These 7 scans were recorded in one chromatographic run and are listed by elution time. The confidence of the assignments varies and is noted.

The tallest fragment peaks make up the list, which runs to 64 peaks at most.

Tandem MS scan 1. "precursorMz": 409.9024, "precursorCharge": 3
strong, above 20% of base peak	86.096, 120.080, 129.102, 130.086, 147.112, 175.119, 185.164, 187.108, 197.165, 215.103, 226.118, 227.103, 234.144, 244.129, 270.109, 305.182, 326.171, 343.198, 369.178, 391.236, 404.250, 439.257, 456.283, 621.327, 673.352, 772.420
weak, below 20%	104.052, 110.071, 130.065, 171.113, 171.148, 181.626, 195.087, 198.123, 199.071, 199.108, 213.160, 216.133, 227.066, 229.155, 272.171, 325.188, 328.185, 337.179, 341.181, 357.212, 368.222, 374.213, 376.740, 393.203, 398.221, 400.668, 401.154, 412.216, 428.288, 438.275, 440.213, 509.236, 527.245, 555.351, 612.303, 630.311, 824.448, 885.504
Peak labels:
147.112 → y(1)+ +K
234.144 → y(2)+ +S
305.182 → y(3)+ +A
404.250 → y(4)+ +V
673.352 → y(7)+ +AT[Dehydrated]D
337.179 → y(7)++
772.420 → y(8)+ +V
885.504 → y(9)+ +L
244.129 → b(2)+ +KD
343.198 → b(3)+ +V
456.283 → b(4)+ +L
555.351 → b(5)+ +V
824.448 → b(8)+ +AT[Dehydrated]D
129.102 → y(1)-H2O+
130.086 → y(1)-NH3+
226.118 → b(2)-H2O+
227.103 → b(2)-NH3+
325.188 → b(3)-H2O+
326.171 → b(3)-NH3+
438.275 → b(4)-H2O+
439.257 → b(4)-NH3+
216.133 → a(2)+
428.288 → a(4)+
171.113 → VA internal
185.164 → VL-CO internal
187.108 → DV-CO internal
199.071 → T[Dehydrated]D internal
213.160 → VL internal
215.103 → DV internal
270.109 → AT[Dehydrated]D internal
328.185 → DVL internal
369.178 → VAT[Dehydrated]D internal
86.096 → L/I immonium
Match: KDVLVAT[Dehydrated]DVASK
Reliability: about even
Lower-ranked matches: KDVLVATD[Dehydrated]VASK, about even
Localization is not certain.

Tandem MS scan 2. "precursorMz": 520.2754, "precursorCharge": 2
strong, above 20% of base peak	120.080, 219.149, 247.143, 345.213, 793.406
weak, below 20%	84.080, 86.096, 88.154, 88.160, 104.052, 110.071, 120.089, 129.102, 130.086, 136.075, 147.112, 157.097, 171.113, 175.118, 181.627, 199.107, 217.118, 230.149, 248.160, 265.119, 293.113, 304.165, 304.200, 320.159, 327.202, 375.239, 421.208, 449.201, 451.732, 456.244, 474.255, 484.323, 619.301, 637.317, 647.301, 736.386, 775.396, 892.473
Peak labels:
147.112 → y(1)+ +K
248.160 → y(2)+ +T
345.213 → y(3)+ +P
474.255 → y(4)+ +E
637.317 → y(5)+ +Y
736.386 → y(6)+ +V
793.406 → y(7)+ +G
892.473 → y(8)+ +V
247.143 → b(2)+ +FV
304.165 → b(3)+ +G
129.102 → y(1)-H2O+
130.086 → y(1)-NH3+
230.149 → y(2)-H2O+
327.202 → y(3)-H2O+
456.244 → y(4)-H2O+
619.301 → y(5)-H2O+
775.396 → y(7)-H2O+
219.149 → a(2)+
157.097 → VG internal
171.113 → PT-CO internal
199.107 → PT internal
265.119 → YE-CO internal
293.113 → YE internal
320.159 → GVY internal
449.201 → GVYE internal
84.080 → K-NH3 immonium
120.080 → F immonium
136.075 → Y immonium
Match: FVGVYEPTK
Reliability: almost certain
Lower-ranked matches: -
Precursor mass error: -2.3 ppm

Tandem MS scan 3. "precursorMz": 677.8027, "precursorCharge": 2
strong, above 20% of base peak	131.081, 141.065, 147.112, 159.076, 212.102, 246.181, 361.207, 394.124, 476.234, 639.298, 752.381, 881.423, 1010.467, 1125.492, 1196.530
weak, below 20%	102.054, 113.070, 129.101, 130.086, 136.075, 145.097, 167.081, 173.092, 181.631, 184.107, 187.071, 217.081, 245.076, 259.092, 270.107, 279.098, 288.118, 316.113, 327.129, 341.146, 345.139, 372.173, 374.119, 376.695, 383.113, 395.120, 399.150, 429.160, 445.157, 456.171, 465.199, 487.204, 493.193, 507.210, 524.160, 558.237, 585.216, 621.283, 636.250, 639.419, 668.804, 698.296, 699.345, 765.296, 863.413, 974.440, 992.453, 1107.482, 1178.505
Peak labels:
147.112 → y(1)+ +K
246.181 → y(2)+ +V
361.207 → y(3)+ +D
476.234 → y(4)+ +D
639.298 → y(5)+ +Y
752.381 → y(6)+ +I
376.695 → y(6)++
881.423 → y(7)+ +E
1010.467 → y(8)+ +E
1125.492 → y(9)+ +D
1196.530 → y(10)+ +A
159.076 → b(2)+ +GT
345.139 → b(4)+ +AD
129.101 → y(1)-H2O+
130.086 → y(1)-NH3+
621.283 → y(5)-H2O+
863.413 → y(7)-H2O+
992.453 → y(8)-H2O+
1107.482 → y(9)-H2O+
141.065 → b(2)-H2O+
212.102 → b(3)-H2O+
327.129 → b(4)-H2O+
456.171 → b(5)-H2O+
585.216 → b(6)-H2O+
698.296 → b(7)-H2O+
131.081 → a(2)+
145.097 → TA-CO internal
173.092 → TA internal
187.071 → AD internal
217.081 → DE-CO internal
245.076 → DE internal
259.092 → EE internal
270.107 → TAD-H2O internal
279.098 → YD internal
288.118 → TAD internal
316.113 → ADE internal
372.173 → EEI internal
374.119 → DEE internal
394.124 → YDD internal
445.157 → ADEE internal
487.204 → DEEI internal
493.193 → YDDV internal
507.210 → IYDD internal
102.054 → E immonium
136.075 → Y immonium
Match: GTADEEIYDDVK
Reliability: almost certain
Lower-ranked matches: -
Precursor mass error: -2.0 ppm

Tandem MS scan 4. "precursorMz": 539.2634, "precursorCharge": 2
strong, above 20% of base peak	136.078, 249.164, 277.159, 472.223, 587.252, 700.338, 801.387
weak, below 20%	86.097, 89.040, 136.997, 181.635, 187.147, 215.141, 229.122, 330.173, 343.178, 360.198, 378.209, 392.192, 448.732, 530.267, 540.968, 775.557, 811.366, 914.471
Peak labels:
343.178 → y(3)+ +AD[Dehydrated]R
472.223 → y(4)+ +E
587.252 → y(5)+ +D
700.338 → y(6)+ +L
801.387 → y(7)+ +T
914.471 → y(8)+ +L
277.159 → b(2)+ +YL
378.209 → b(3)+ +T
392.192 → y(7)-H2O++
448.732 → y(8)-H2O++
360.198 → b(3)-H2O+
249.164 → a(2)+
530.267 → precursor-H2O++
187.147 → LT-CO internal
215.141 → LT internal
229.122 → LD internal
330.173 → TLD internal
86.097 → L/I immonium
136.078 → Y immonium
Match: YLTLDEAD[Dehydrated]R
Reliability: highly likely
Lower-ranked matches: -
Precursor mass error: -1.5 ppm

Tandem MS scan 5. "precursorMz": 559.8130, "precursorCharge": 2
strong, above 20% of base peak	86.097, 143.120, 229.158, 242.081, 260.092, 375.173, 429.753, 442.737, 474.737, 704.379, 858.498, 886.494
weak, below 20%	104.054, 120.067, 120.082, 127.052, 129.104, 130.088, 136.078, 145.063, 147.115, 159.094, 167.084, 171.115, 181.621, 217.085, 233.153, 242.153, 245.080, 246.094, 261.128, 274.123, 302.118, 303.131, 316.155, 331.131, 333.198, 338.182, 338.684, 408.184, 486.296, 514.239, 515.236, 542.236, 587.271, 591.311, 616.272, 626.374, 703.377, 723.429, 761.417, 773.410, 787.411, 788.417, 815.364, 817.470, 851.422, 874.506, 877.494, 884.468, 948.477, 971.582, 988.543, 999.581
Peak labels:
120.067 → y(1)+ +T
233.153 → y(2)+ +I
877.494 → y(7)+
242.153 → b(2)+ +LQ
626.374 → b(5)+ +LRD
723.429 → b(6)+ +P
886.494 → b(7)+ +Y
999.581 → b(8)+ +I
858.498 → a(7)+
971.582 → a(8)+
86.097 → L/I immonium
136.078 → Y immonium
Match: LQLRDPYIT
Reliability: highly likely
Lower-ranked matches: -
Precursor mass error: -1.5 ppm

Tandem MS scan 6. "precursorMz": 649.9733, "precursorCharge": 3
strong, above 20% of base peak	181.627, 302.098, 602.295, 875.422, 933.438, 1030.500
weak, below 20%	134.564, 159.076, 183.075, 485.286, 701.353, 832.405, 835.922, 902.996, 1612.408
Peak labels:
602.295 → y(5)+
701.353 → y(6)+ +V
832.405 → y(7)+ +M
933.438 → y(8)+ +T
1030.500 → y(9)+ +P
302.098 → b(3)+ +DAD
159.076 → a(2)+
Match: DADVYGPSLPTMVNPESR
Reliability: highly likely
Lower-ranked matches: -
Precursor mass error: -3.2 ppm

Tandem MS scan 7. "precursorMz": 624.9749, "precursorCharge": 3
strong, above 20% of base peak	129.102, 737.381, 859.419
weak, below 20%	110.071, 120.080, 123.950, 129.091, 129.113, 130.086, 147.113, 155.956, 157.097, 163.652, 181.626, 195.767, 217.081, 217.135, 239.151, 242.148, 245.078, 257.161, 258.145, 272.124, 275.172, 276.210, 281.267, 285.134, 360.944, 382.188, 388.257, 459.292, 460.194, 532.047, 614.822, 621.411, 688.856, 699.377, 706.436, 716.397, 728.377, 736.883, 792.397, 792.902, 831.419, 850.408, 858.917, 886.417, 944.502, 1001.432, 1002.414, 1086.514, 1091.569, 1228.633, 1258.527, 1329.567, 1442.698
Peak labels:
147.113 → y(1)+ +K
275.172 → y(2)+ +Q
388.257 → y(3)+ +I
459.292 → y(4)+ +A
716.397 → y(6)+ +QE
831.419 → y(7)+ +D
944.502 → y(8)+ +L
1091.569 → y(9)+ +F
1228.633 → y(10)+ +H
614.822 → y(10)++
736.883 → y(12)++ +PF
858.917 → y(14)++ +DE
157.097 → b(2)+ +GV
272.124 → b(3)+ +D
130.086 → y(1)-NH3+
257.161 → y(2)-H2O+
258.145 → y(2)-NH3+
699.377 → y(6)-NH3+
728.377 → y(12)-NH3++
792.397 → y(13)-H2O++
850.408 → y(14)-NH3++
129.102 → a(2)+
217.081 → DE-CO internal
242.148 → IQ internal
245.078 → DE internal
285.134 → FH internal
382.188 → PFH internal
110.071 → H immonium
120.080 → F immonium
737.381 → y(12)++ isotope
792.902 → y(13)-H2O++ isotope
859.419 → y(14)++ isotope
Match: GVDEPFHFLDQEAIQK
Reliability: almost certain
Lower-ranked matches: -
Precursor mass error: -1.3 ppm

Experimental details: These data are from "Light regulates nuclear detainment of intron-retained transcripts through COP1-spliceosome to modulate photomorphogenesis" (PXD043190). Sample source (organism): Arabidopsis thaliana. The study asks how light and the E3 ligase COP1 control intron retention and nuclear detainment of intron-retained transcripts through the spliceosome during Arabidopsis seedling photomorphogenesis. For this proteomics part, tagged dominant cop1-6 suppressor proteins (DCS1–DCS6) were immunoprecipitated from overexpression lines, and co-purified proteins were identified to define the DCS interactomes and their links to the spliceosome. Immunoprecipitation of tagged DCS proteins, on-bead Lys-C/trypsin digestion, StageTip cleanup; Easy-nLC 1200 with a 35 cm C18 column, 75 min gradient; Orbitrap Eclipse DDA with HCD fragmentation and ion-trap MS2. Recorded for this sample: genotype: DCS2 overexpression (YFP tag); treatment: immunoprecipitation bait DCS2 (YFP tag). Proteins were proteolysed with trypsin. The spectra were recorded with HCD fragmentation.